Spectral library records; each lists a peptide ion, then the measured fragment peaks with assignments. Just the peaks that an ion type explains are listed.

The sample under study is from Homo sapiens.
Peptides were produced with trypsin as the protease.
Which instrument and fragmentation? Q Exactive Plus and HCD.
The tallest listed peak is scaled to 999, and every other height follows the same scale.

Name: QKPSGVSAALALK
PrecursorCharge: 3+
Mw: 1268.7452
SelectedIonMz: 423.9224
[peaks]
mz:120.081 ab:113 = b2-H2O²⁺;
mz:129.102 ab:703 = y1-H2O;
mz:130.086 ab:156 = y1-NH3;
mz:131.081 ab:423 = int SA-CO;
mz:141.066 ab:99 = int SA-H2O;
mz:147.113 ab:370 = y1;
mz:157.097 ab:82 = int GV;
mz:157.134 ab:261 = int AL-CO;
mz:159.076 ab:318 = int SA;
mz:185.129 ab:264 = int AL;
mz:230.114 ab:131 = int SAA;
mz:239.151 ab:142 = b2-H2O;
mz:240.132 ab:203 = b2-NH3;
mz:256.166 ab:279 = int AAL;
mz:260.197 ab:279 = y2;
mz:313.188 ab:149 = int KPS;
mz:327.203 ab:119 = int AALA;
mz:331.235 ab:392 = y3;
mz:337.217 ab:73 = y7²⁺;
mz:341.180 ab:177 = int PSGV;
mz:343.196 ab:127 = int SAAL;
mz:444.319 ab:422 = y4;
mz:480.257 ab:130 = b5-H2O;
mz:481.240 ab:406 = b5-NH3;
mz:498.268 ab:153 = b5;
mz:507.301 ab:78 = y11²⁺;
mz:515.355 ab:786 = y5;
mz:579.328 ab:159 = b6-H2O;
mz:580.310 ab:283 = b6-NH3;
mz:586.392 ab:457 = y6;
mz:673.425 ab:999 = y7
Assignment confidence: near certain, 99%

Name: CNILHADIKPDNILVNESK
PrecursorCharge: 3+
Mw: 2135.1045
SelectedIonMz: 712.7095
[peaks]
mz:110.071 ab:257 = imm(H);
mz:129.102 ab:999 = y1-H2O;
mz:130.086 ab:103 = y1-NH3;
mz:147.112 ab:134 = y1;
mz:201.033 ab:89 = b2-NH3;
mz:209.103 ab:89 = int HA;
mz:213.087 ab:63 = int PD;
mz:216.134 ab:70 = y2-H2O;
mz:218.059 ab:669 = b2;
mz:234.145 ab:389 = y2;
mz:251.151 ab:79 = int LH;
mz:303.148 ab:145 = a3;
mz:324.130 ab:136 = int HAD;
mz:327.131 ab:120 = int PDN;
mz:331.143 ab:511 = b3;
mz:440.213 ab:88 = int PDNI;
mz:444.227 ab:78 = b4;
mz:477.233 ab:227 = y4;
mz:553.288 ab:204 = b10²⁺;
mz:564.799 ab:343 = y10²⁺;
mz:565.305 ab:475 = y10²⁺ isotope;
mz:576.299 ab:240 = y5;
mz:581.284 ab:256 = b5;
mz:602.664 ab:73 = y16³⁺;
mz:602.997 ab:94 = y16³⁺ isotope;
mz:610.804 ab:97 = b11²⁺;
mz:628.845 ab:107 = y11²⁺;
mz:652.331 ab:139 = b6;
mz:678.377 ab:92 = y18³⁺;
mz:685.382 ab:117 = y12²⁺;
mz:685.888 ab:136 = y12²⁺ isotope;
mz:689.380 ab:440 = y6;
mz:707.036 ab:92 = p-NH3³⁺;
mz:707.364 ab:156 = p-NH3³⁺ isotope;
mz:724.370 ab:90 = b13²⁺;
mz:767.354 ab:488 = b7;
mz:778.420 ab:229 = y14²⁺;
mz:778.925 ab:264 = y14²⁺ isotope;
mz:802.467 ab:141 = y7;
mz:838.433 ab:86 = y15-NH3²⁺;
mz:846.950 ab:524 = y15²⁺;
mz:880.431 ab:362 = b8;
mz:916.504 ab:156 = y8;
mz:1008.525 ab:124 = b9;
mz:1031.537 ab:115 = y9;
mz:1128.587 ab:617 = y10
Assignment confidence: near certain, 99%